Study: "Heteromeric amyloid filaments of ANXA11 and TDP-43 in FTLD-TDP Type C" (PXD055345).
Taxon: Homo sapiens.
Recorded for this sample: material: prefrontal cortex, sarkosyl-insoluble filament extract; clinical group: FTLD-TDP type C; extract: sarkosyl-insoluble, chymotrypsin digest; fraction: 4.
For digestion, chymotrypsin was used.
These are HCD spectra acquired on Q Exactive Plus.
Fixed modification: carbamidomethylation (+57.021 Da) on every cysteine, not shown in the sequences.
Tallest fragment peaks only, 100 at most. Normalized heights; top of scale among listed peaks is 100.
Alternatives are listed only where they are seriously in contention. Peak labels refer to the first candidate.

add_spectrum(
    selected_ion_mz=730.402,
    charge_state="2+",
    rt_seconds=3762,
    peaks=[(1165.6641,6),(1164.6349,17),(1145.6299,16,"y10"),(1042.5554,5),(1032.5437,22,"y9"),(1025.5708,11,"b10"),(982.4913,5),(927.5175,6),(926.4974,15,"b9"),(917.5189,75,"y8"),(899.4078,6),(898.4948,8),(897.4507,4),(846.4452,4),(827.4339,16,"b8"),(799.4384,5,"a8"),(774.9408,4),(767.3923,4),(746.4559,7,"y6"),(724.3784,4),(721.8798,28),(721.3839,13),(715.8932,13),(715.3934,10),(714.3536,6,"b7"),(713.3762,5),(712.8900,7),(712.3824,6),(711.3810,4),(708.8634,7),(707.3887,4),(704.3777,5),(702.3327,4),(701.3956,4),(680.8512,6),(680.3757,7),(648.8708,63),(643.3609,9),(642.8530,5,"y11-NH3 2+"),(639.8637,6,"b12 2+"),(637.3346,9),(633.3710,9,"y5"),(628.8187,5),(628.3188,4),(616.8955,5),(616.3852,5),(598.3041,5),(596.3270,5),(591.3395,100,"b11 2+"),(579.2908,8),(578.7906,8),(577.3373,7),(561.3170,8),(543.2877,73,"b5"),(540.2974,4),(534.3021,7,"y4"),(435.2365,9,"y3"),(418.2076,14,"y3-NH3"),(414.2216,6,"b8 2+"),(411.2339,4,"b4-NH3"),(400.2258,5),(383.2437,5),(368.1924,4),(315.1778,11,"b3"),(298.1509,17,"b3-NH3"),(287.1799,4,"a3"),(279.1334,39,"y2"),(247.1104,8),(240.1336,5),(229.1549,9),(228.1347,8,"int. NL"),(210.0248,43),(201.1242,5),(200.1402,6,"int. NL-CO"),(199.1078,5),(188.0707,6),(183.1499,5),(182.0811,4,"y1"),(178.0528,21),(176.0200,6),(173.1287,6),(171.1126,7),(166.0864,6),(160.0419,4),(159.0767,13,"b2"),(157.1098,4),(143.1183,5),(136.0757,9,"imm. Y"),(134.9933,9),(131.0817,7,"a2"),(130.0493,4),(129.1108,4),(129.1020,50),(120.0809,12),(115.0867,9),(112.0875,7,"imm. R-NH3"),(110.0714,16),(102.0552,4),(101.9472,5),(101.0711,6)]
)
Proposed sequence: SARIDGNLVVRPY, high
Mods: none; Formula: C64H106N20O19; Calculated monoisotopic mass: 1458.7943 Da; Explained intensity: 46%; Bonds covered: 10 of 12; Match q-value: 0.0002; Taxon: Homo sapiens; Order taken from the database: S1-A2, G6-N7